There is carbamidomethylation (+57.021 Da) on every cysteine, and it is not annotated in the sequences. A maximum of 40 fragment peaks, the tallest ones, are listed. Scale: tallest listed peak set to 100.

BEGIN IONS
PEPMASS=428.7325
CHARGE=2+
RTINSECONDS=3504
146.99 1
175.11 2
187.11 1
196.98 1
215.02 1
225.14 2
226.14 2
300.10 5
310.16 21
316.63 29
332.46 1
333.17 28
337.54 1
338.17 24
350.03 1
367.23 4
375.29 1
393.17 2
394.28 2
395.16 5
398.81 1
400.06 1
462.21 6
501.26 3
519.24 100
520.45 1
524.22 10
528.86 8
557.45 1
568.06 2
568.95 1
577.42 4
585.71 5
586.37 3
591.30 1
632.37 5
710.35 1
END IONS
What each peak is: 333.17: y2 +WK, 462.21: y3 +E, 519.24: y4 +G, 632.37: y5 +I, 316.63: y5(2+), 338.17: b3 +(-17.03)-QLI, 395.16: b4 +G, 524.22: b5 +E, 501.26: y4-H2O, 310.16: a3, 367.23: a4
Candidate: (-17.03)-QLIGEWK 99%
Modified residues: cyclisation to pyroglutamate on the N-terminus | Chemical formula: C41H61N9O11 | Monoisotopic mass: 855.4491 Da | Mass error: +1.6 ppm | Bond coverage: 4 of 6 | From protein: Phospholipid phosphatase-related protein type 3 (Plppr3, Q7TPB0) | Residues: 404-410 | Order not shown by the fragments: Q1-L2, W6-K7

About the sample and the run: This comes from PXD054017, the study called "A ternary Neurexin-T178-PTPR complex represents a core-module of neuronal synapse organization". The study covers Mus musculus and Rattus norvegicus. Experimental condition: material: brain membrane fraction; treatment: affinity purification with anti-NRX1-3; method: Orbitrap Elite, CID top10. The enzyme used for digestion was trypsin. How were the ions fragmented? By CID. Fragment m/z values are accurate only to about 0.5.